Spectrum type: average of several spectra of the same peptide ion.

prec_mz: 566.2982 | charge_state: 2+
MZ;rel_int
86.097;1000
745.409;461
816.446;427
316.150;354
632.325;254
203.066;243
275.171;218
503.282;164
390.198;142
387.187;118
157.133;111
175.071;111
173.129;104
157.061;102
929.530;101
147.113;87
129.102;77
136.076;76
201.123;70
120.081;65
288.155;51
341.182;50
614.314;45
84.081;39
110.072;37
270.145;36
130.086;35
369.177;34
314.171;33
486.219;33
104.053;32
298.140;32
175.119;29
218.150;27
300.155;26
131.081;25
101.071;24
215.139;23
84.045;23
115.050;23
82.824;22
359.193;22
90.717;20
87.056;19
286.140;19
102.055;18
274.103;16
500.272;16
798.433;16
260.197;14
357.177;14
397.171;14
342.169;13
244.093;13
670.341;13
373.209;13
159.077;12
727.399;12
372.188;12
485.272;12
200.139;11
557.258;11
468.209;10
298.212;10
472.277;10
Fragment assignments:
  86.097 imm L/I
  745.409 y7
  816.446 y8
  316.150 b3
  632.325 y6
  203.066 b2
  275.171 y3
  503.282 y5
  390.198 y4
  387.187 b4
  175.071 a2
  929.530 y9
  147.113 y1
  129.102 y1-H2O
  201.123 y2-NH3
  288.155 a3
  614.314 y6-H2O
  84.081 imm K-NH3
  130.086 y1-NH3
  369.177 b4-H2O
  314.171 int(ALE)
  298.140 b3-H2O
  218.150 y2
  300.155 int(DLA)
  84.045 imm E-H2O
  359.193 a4
  286.140 int(LDG)
  102.055 imm E
  500.272 b5
  798.433 y8-H2O
  357.177 int(LDGA)
  244.093 int(DGA)
  373.209 y7++
  727.399 y7-H2O
  372.188 y4-H2O
  485.272 y5-H2O
  200.139 y2-H2O
  298.212 int(LAL)
  472.277 a5
Proposed peptide: SDLALELDGAK (very strong, 99%)
Molecular formula: C48H82N12O19 | Explained intensity: 82% | Bonds covered: 9 of 10

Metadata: Derived from Escherichia coli. Fragmented by HCD.